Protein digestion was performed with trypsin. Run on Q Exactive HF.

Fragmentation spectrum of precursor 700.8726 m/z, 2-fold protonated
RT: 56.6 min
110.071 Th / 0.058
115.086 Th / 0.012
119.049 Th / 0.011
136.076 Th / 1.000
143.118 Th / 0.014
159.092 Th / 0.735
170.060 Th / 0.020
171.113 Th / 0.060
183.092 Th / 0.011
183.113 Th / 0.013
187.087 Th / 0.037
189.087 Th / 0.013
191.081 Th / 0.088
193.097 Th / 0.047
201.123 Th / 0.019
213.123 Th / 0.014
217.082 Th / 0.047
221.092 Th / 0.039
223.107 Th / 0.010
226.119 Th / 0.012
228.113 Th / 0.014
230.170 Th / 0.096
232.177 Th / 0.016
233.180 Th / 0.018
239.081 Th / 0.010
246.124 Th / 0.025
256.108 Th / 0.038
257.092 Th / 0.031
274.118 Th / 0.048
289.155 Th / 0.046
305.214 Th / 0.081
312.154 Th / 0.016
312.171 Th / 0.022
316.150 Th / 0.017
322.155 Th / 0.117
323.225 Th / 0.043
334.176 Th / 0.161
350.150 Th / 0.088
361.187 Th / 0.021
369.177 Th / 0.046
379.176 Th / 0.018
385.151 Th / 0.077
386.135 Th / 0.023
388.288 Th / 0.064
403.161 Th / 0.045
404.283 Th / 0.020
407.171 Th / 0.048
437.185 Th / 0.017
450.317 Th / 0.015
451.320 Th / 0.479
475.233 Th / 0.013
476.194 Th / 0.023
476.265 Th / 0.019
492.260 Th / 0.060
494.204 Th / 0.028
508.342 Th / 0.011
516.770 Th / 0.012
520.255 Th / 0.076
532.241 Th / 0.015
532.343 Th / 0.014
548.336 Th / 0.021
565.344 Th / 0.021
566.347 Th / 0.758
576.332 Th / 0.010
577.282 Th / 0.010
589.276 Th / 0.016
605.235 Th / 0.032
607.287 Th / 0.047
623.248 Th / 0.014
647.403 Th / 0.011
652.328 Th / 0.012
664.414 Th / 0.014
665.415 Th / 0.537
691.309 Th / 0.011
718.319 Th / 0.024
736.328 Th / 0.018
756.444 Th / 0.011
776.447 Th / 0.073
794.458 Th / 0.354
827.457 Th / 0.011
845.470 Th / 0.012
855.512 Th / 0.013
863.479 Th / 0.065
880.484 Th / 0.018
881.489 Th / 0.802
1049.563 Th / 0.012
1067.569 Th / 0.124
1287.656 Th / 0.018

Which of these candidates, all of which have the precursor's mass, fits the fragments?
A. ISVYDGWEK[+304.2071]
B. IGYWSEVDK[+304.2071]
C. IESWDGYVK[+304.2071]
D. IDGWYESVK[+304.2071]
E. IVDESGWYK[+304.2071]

B - IGYWSEVDK[+304.2071].

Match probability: 99%
Ion assignments: 136.076 imm(Y); 881.489 y5; 566.347 y2; 159.092 imm(W); 665.415 y3; 451.320 y1; 794.458 y4; 334.176 b3; 1067.569 y6; 322.155 int(YW-CO); 350.150 int(YW); 305.214 tag ion; 385.151 int(WSE-H2O); 520.255 b4; 776.447 y4-H2O; 863.479 y5-H2O; 171.113 b2; 492.260 a4; 274.118 int(WS); 407.171 int(GYW); 217.082 int(SE); 193.097 int(GY-CO); 607.287 b5; 403.161 int(WSE); 221.092 int(GY); 256.108 int(WS-H2O); 494.204 int(GYWS); 246.124 int(WS-CO); 718.319 b6-H2O; 548.336 y2-H2O; 736.328 b6; 1287.656 y8; 316.150 int(SEV); 437.185 int(YWS); 589.276 b5-H2O; 143.118 a2; 189.087 int(SE-CO); 1049.563 y6-H2O; 647.403 y3-H2O